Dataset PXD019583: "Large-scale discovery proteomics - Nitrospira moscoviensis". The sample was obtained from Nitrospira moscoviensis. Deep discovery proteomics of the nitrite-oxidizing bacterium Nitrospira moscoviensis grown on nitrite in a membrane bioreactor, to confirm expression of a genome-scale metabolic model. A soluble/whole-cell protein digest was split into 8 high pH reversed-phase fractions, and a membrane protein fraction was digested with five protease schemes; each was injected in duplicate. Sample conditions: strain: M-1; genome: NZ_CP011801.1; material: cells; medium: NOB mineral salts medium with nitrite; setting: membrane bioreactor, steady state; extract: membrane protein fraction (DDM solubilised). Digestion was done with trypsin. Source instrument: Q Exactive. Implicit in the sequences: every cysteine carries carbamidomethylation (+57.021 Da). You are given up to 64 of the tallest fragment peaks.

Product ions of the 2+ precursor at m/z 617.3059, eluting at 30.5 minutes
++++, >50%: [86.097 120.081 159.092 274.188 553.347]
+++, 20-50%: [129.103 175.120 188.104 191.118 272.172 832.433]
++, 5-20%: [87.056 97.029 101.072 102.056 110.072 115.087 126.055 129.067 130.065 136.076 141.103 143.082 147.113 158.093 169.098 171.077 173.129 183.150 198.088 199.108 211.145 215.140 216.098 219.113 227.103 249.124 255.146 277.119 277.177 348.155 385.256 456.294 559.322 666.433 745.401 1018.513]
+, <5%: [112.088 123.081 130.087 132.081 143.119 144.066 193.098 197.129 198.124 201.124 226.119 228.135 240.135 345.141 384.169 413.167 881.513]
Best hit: NTWSWGLDVR
Confidence in the match: 99%
Modifications: none
Theoretical neutral mass: 1232.5938 Da
Matched intensity: 40%
Bonds covered: 6 of 9
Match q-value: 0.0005
Protein match: Mannosylglycerate hydrolase MGH1-like glycoside hydrolase domain-containing protein (NITMOv2_0996, A0A0K2G902)
Residues: 219-228
Taxon: Nitrospira moscoviensis
Precursor neutral mass: 1232.597 Da
Order taken from the database: N1-T2, G6-D8
Peak assignments:
86.097,imm(L/I)
274.188,y2
159.092,imm(W)
832.433,y7
175.120,y1
188.104,a2
216.098,b2
745.401,y6
559.322,y5
1018.513,y8
198.088,b2-H2O
158.093,y1-NH3
87.056,a1
384.169,b3-H2O
112.088,imm(R-NH3)